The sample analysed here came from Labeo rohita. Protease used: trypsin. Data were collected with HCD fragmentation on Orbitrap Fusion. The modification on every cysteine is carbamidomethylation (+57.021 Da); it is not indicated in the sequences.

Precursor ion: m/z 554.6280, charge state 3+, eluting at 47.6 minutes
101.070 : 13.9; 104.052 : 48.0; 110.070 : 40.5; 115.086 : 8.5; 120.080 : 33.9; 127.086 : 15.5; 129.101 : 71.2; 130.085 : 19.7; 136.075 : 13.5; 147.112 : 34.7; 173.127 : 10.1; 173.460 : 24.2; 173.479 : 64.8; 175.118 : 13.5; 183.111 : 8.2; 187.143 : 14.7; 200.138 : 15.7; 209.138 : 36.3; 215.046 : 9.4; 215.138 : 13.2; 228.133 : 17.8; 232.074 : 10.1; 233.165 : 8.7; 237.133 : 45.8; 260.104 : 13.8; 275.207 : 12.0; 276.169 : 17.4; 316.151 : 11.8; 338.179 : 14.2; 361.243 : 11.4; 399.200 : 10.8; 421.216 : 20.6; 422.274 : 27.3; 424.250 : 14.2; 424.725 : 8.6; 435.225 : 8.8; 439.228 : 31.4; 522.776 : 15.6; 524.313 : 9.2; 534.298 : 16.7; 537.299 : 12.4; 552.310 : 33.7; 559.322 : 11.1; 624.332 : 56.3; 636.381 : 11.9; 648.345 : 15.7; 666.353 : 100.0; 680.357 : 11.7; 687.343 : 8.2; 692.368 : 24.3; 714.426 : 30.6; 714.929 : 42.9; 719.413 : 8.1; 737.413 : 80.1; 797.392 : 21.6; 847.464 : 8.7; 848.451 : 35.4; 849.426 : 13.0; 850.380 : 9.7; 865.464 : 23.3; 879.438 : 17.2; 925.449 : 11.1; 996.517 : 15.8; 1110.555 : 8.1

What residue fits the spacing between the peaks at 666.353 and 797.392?
The two peaks differ by 131.039; this matches methionine (M), residue mass 131.040.

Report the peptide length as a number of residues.
Residues: 14.

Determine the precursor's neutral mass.
1660.862 Da, where the mass equals 3 times (m/z − 1.00728).

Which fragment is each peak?
y1 +K at 147.112 | y2 +K at 275.207 | y3 +F at 422.274 | y4 +D at 537.299 | y5 +S at 624.332 | y6 +L at 737.413 | y7 +Q at 865.464 | y8 +M at 996.517 | y9 +N at 1110.555 | b2 +HV at 237.133 | b3 +T at 338.179 | b4 +T at 439.228 | b5 +L at 552.310 | b6 +N at 666.353 | b7 +M at 797.392 | b7^2+ at 399.200 | b8 +Q at 925.449 | y1-18 at 129.101 | y1-17 at 130.085 | y7-18 at 847.464 | y7-17 at 848.451 | y7-17^2+ at 424.725 | b4-18 at 421.216 | b5-18 at 534.298 | b6-18 at 648.345 | a2 at 209.138 | a5 at 524.313 | internal TL-28 at 187.143 | internal LN-28 at 200.138 | internal TL at 215.138 | internal LN at 228.133 | internal MQ at 260.104 | internal FK at 276.169 | internal LSD at 316.151 | imm Q at 101.070 | imm M at 104.052 | imm H at 110.070 | imm F at 120.080

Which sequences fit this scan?
HVTTLNMQLSDFKK
Confidence: very strong, 99%
Close rivals: none in contention

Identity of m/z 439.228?
Peak at m/z 439.228, assigned b4: the first 4 residues (HVTT), charge 1+.

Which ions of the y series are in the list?
y1, y2, y3, y4, y5, y6, y7, y8 and y9.

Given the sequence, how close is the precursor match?
The m/z calculates to 554.6275, so the error is +0.9 ppm.

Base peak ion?
The peak at m/z 666.353 is assigned to b6, which represents the first 6 residues (HVTTLN), charge 1+.